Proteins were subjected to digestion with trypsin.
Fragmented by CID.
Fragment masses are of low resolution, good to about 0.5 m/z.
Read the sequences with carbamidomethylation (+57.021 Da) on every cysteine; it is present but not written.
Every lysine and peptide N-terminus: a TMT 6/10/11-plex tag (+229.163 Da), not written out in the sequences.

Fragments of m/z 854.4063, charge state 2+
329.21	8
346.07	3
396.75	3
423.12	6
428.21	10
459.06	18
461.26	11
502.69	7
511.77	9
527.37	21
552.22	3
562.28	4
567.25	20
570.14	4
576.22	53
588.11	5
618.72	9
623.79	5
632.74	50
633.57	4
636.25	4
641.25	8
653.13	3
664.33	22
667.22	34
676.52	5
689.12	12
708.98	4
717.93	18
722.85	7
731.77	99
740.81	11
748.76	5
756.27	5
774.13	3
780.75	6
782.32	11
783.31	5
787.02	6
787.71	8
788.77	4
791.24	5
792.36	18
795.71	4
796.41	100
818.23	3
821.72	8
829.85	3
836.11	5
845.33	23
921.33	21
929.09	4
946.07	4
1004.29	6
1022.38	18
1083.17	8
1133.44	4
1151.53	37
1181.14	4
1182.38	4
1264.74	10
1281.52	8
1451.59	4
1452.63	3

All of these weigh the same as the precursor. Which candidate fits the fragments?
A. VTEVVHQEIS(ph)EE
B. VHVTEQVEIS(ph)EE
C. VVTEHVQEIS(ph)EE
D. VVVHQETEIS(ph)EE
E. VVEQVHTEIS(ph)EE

D = VVVHQETEIS(ph)EE.

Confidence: 99%
Annotated peaks: 731.77 b11-H3PO4^2 | 576.22 b8^2 | 632.74 b9^2 | 1151.53 b8 | 667.22 b10-H3PO4^2 | 845.33 precursor-H2O^2 | 664.33 b4 | 527.37 b3 | 921.33 b6 | 459.06 y4-H3PO4 | 1022.38 b7 | 792.36 b5 | 689.12 y6-H3PO4 | 461.26 b6^2 | 1264.74 b9 | 428.21 b2 | 511.77 b7^2 | 1083.17 y9-H3PO4 | 329.21 b1 | 1281.52 y11-H3PO4 | 588.11 y5-H3PO4 | 1133.44 b8-H2O | 636.25 a4 | 818.23 y7-H3PO4 | 346.07 y3-H3PO4